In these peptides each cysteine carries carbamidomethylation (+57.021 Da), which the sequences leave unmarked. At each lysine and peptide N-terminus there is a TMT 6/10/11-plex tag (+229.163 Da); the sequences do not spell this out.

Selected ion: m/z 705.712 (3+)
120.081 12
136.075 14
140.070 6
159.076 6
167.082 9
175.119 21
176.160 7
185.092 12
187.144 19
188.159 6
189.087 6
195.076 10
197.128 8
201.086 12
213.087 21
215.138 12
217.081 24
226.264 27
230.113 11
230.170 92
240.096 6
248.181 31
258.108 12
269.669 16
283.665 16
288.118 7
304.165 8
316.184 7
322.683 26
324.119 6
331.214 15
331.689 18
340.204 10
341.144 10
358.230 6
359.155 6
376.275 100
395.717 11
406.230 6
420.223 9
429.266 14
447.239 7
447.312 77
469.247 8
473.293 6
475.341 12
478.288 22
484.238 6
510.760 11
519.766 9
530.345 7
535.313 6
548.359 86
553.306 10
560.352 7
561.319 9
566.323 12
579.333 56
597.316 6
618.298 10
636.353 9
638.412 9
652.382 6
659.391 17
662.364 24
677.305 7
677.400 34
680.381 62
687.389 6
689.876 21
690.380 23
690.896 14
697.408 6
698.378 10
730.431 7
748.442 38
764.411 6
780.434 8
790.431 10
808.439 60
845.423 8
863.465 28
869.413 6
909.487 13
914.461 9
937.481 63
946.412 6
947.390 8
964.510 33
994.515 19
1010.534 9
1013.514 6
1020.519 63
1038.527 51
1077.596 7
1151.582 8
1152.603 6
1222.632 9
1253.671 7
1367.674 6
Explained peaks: 376.275 -> y1, 447.312 -> y2, 548.359 -> y3, 677.400 -> y4, 748.442 -> y5, 863.465 -> y6, 964.510 -> y7, 1077.596 -> y8, 331.214 -> b1, 478.288 -> b2, 579.333 -> b3, 680.381 -> b4, 808.439 -> b5, 937.481 -> b6, 1038.527 -> b7, 530.345 -> y3-H2O, 659.391 -> y4-H2O, 730.431 -> y5-H2O, 561.319 -> b3-H2O, 662.364 -> b4-H2O, 790.431 -> b5-H2O, 1020.519 -> b7-H2O, 652.382 -> a4, 909.487 -> a6, 1010.534 -> a7, 187.144 -> internal TI-CO, 189.087 -> internal TN[Deamidated]-CO, 197.128 -> internal TI-H2O, 201.086 -> internal AE, 215.138 -> internal TI, 217.081 -> internal TN[Deamidated], 230.113 -> internal TQ, 240.096 -> internal QE-H2O, 258.108 -> internal QE, 288.118 -> internal TN[Deamidated]A, 316.184 -> internal TIT, 341.144 -> internal TQE-H2O, 359.155 -> internal TQE, 120.081 -> F immonium, 230.170 -> whole tag
Potential peptides:
  TFTTQETITN[Deamidated]AETAK (99%)
Intensity explained: 64%
Bonds covered: 14 of 14
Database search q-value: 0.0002
Protein: Glucose-6-phosphate isomerase (GPI, P06744)
Location: 212-226
Precursor neutral mass: 2114.114 Da
Order not fixed by the main ion series: none

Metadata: The sample under study is from Homo sapiens. Conditions of this sample: strain: SaOS-2; material: osteosarcoma cells; tmt mix: MST4 overexpression and empty vector control, three replicates each. Proteins were digested with trypsin. The spectra come from Orbitrap Fusion, and fragmentation was by HCD.